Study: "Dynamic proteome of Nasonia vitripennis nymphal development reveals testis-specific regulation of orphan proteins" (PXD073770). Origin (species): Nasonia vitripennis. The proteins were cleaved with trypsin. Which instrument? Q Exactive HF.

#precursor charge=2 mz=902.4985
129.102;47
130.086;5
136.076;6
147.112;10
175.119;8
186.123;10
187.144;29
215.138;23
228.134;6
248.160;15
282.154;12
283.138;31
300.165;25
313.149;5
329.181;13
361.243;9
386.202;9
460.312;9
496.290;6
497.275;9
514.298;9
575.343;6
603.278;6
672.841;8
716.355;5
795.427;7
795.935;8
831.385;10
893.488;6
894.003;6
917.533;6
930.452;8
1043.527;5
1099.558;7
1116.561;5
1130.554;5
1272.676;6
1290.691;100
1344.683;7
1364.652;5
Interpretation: TINGKPEFTGAIDVLTK
Probability correct: 99%
Elemental formula: C81H134N20O26
Protein match: Mitochondrial 2-oxoglutarate/malate carrier protein (100121662, A0A7M7G793)
Residues: 231-247
Organism: Nasonia vitripennis
Observed mass: 1802.982 Da
Annotation: 1290.69 [y12], 129.10 [y1-18], 187.14 [a2], 300.17 [int. NGK], 215.14 [b2], 248.16 [y2], 329.18 [b3], 147.11 [y1], 186.12 [int. GK], 497.28 [b5-17], 514.30 [b5], 361.24 [y3], 386.20 [b4], 460.31 [y4], 795.94 [y15^2+ M+1], 672.84 [b13^2+], 1344.68 [b13], 795.43 [y15^2+], 575.34 [y5], 917.53 [y9], 496.29 [b5-18], 228.13 [int. IN], 603.28 [int. PEFTGA], 893.49 [precursor-18^2+], 1272.68 [y12-18], 130.09 [y1-17], 1116.56 [b11]